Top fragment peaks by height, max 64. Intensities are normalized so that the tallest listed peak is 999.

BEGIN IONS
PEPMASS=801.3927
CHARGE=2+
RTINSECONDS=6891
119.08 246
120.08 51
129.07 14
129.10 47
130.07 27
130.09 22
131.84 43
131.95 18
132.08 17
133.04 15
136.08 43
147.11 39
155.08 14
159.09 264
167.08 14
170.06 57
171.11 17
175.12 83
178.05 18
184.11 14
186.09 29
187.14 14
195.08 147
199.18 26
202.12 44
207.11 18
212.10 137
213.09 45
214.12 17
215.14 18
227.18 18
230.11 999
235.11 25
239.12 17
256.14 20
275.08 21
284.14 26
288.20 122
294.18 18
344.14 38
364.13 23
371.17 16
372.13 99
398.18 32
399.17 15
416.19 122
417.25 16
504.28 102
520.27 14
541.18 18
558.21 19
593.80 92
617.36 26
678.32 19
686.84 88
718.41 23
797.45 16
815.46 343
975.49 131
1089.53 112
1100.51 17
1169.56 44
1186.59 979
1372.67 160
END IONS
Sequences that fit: {"TQWPNC[Carbamidomethyl]PTISEIR": 0.99}
Modified residues: carbamidomethylation on C6; Monoisotopic mass: 1600.7668 Da; Error: +2.5 ppm; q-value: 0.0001; Observed mass: 1600.771 Da
Peak annotations: y(1)+ = 175.12 | y(2)+ = 288.20 | y(3)+ = 417.25 | y(4)+ = 504.28 | y(5)+ = 617.36 | y(6)+ = 718.41 | y(7)+ = 815.46 | y(8)+ = 975.49 | y(9)+ = 1089.53 | y(10)+ = 1186.59 | y(10)++ = 593.80 | y(11)+ = 1372.67 | y(11)++ = 686.84 | b(2)+ = 230.11 | b(3)+ = 416.19 | y(7)-H2O+ = 797.45 | y(10)-NH3+ = 1169.56 | y(11)-NH3++ = 678.32 | b(2)-H2O+ = 212.10 | b(2)-NH3+ = 213.09 | b(3)-H2O+ = 398.18 | b(3)-NH3+ = 399.17 | a(2)+ = 202.12 | internal TI-CO = 187.14 | internal TI = 215.14 | internal WP-CO = 256.14 | internal NC[Carbamidomethyl] = 275.08 | internal WP = 284.14 | internal PNC[Carbamidomethyl] = 372.13 | internal WPNC[Carbamidomethyl] = 558.21 | imm(C(cam)) = 133.04 | imm(W) = 159.09

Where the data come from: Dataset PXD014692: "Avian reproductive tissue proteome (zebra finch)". Sample organism: Taeniopygia guttata. Gonads dounced in RIPA buffer, 150 µg protein run on NuPAGE gel, 4 molecular-weight fractions per sample, in-gel trypsin digestion, StageTip desalting; EASY-nLC 1200 C18 215-min gradient, Q Exactive HF Top20 DDA, MaxQuant LFQ. Sample details: run type: fraction series; extract: RIPA buffer protein extract, SDS-PAGE in-gel tryptic digest. Protein cleavage by trypsin. Spectra were acquired by HCD fragmentation.